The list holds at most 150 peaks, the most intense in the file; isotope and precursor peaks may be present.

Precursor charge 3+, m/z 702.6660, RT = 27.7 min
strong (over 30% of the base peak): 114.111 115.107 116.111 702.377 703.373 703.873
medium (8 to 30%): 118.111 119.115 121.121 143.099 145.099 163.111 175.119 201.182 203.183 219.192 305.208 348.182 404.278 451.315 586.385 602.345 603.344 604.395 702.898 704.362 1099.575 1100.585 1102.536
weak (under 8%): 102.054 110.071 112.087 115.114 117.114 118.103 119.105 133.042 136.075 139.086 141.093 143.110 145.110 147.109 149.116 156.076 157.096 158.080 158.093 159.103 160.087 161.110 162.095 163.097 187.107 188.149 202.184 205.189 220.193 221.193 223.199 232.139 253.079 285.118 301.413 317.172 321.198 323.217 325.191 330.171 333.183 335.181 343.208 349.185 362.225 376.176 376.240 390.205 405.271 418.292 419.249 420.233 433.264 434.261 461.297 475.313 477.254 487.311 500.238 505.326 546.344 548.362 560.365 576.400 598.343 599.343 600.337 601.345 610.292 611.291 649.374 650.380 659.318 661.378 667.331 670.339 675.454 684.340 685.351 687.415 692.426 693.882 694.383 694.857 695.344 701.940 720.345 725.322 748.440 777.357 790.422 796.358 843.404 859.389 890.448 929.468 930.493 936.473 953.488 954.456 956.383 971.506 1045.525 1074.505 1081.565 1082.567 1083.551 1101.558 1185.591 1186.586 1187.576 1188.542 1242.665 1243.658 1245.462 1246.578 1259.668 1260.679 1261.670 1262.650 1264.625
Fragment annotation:
y1 +R: 175.119
y3^2 +GS: 160.087
y4 +A: 390.205
y6 +GY: 610.292
y7 +D: 725.322
y8 +A: 796.358
y9 +C(+57.02): 956.383
y11 +C(+57.02)E: 1245.462
b3 +TK(+304.21)D: 649.374
b3^2: 325.191
b4 +V: 748.440
b11^2: 777.357
y1-NH3: 158.093
immonium E: 102.054
immonium R-NH3: 112.087
immonium C(cam): 133.042
immonium Y: 136.075
cleaved tag: 305.208
reporter ion: 114.111
reporter ion: 115.107
reporter ion: 115.114
reporter ion: 116.111
reporter ion: 117.114
reporter ion: 118.103
reporter ion: 118.111
reporter ion: 119.105
reporter ion: 119.115
reporter ion: 121.121
y6+i: 611.291
b3+i: 650.380
Interpretation: TK(+304.21)DVIC(+57.02)EC(+57.02)ADGYAGSR
Match confidence: 85%
Other candidates: something else 15%
Modifications: an iTRAQ 8-plex tag on K2, carbamidomethylation on C6 and carbamidomethylation on C8
Elemental formula: C79[13C]7H140N25[15N]O31S2
Calculated mass: 2104.9824 Da
Mass error: -3.0 ppm
Backbone bonds with an ion: 11 of 15
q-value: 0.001
From protein: Laminin subunit beta-1 (C7M84_007646, A0A423TBN1)
Protein positions: 798-813
Species: Penaeus vannamei
Order not shown by the fragments: T1-D3, C6-E7, G14-S15

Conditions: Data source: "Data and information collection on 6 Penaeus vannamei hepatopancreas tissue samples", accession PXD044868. Sample species: Penaeus vannamei. Hepatopancreas protein extraction, iTRAQ labelling of pooled subgroups (3 per group), LC-MS/MS on a Q Exactive HF. Sample conditions: material: hepatopancreas; treatment: white spot syndrome virus infection; time: 12 h post infection. Peptides were generated by digestion with trypsin. The mass spectrometer used for acquisition was Q Exactive HF.